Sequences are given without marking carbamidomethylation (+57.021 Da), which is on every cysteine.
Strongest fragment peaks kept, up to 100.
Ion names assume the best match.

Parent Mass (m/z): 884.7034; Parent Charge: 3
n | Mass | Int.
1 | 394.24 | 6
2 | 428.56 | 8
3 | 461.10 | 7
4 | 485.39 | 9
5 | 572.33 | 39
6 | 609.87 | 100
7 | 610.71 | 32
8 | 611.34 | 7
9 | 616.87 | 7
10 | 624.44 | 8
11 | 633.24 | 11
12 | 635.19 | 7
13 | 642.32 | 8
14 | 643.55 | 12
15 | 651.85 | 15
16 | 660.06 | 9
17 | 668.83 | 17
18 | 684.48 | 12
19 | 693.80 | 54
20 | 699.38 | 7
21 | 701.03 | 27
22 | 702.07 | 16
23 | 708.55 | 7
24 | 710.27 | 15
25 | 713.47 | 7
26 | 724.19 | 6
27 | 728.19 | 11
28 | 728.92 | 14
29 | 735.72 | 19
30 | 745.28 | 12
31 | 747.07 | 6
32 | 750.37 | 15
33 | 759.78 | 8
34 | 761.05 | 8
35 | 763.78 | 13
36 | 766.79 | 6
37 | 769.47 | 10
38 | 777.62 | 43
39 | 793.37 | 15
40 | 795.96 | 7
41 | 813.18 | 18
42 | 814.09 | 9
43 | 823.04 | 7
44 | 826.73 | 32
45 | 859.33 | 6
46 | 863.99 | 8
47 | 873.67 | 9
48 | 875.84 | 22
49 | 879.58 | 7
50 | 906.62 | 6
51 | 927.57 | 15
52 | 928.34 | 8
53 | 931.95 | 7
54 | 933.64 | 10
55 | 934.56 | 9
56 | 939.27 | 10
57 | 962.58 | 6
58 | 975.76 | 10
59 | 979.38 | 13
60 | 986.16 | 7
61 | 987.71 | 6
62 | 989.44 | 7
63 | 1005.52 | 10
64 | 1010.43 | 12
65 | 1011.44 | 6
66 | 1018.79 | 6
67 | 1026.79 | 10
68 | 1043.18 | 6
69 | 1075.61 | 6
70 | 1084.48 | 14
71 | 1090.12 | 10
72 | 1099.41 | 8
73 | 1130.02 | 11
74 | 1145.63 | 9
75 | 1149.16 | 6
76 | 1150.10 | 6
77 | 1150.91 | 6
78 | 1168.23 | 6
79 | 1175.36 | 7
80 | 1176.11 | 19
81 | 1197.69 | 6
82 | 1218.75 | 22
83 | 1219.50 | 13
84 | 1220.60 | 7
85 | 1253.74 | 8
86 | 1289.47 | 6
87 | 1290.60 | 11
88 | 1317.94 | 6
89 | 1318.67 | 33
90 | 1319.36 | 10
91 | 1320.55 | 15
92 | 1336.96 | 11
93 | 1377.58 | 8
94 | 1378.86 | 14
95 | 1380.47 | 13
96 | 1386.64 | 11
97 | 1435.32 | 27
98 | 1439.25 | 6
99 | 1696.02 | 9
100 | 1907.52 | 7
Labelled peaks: 572.33 (y6); 643.55 (y7 +A); 859.33 (y9 +TD); 1218.75 (y12 +PM(ox)D); 609.87 (y12++); 1289.47 (y13 +A); 1386.64 (y14 +P); 693.80 (y14++); 777.62 (y15++ +S(ph)); 813.18 (y16++ +A); 927.57 (y19++ +TGA); 1197.69 (y24++); 728.19 (b6); 1099.41 (b11); 1005.52 (b19++); 1175.36 (b23++); 763.78 (y16-H3PO4++); 710.27 (b6-H2O); 1010.43 (b10-H2O); 633.24 (b13-H3PO4++); 668.83 (b14-H3PO4++)
Shortlist:
#1 EEPKEDATGAAS(ph)PAPM(ox)DTDAPGDGVK | 98%
Modified residues: phosphorylation on S12 and oxidation on M16
Molecular formula: C105H167N28O48PS
Calculated mass: 2651.0946 Da
Precursor error: -2.3 ppm
Matched intensity: 34%
Bonds covered: 12 of 25
Order not shown by the fragments: P3-D6, T8-A10, P15-D17, T18-D19, P21-D23, G24-K26

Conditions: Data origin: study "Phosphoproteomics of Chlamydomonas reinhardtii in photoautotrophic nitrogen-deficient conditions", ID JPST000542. Recorded for this sample: organism: Chlamydomonas reinhardtii; material: cells; genotype: tar1-1 mutant; medium: photoautotrophic, nitrogen-deficient, air with 5% CO2. Protease for the digest: trypsin. Acquisition was done on LTQ Orbitrap. Expect fragment mass errors of up to 0.5 m/z.